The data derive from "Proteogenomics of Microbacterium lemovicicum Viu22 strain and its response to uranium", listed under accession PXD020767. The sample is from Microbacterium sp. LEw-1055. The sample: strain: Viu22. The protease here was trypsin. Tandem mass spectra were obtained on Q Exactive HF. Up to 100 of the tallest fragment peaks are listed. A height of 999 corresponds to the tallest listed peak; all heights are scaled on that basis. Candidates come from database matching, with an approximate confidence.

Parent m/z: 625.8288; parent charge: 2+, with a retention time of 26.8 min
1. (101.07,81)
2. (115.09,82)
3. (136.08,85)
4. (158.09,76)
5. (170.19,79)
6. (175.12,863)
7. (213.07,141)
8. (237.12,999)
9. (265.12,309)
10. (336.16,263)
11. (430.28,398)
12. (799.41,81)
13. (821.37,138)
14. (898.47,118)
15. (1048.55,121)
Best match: TYAVDRDAAIR - 0.90
Modifications: none; Elemental formula: C53H87N17O18; Calculated mass: 1249.6415 Da; Precursor mass error: +1.2 ppm; Bonds covered: 4 of 10; Precursor neutral mass: 1249.643 Da; Residues the ladder does not order: T1-Y2, V4-D7, A8-I10
Peak annotations: 175.12 -> y1 +R; 430.28 -> y4 +AAI; 265.12 -> b2 +TY; 336.16 -> b3 +A; 821.37 -> b7; 158.09 -> y1-17; 799.41 -> y7-17; 898.47 -> y8-17; 237.12 -> a2; 136.08 -> Imm-Y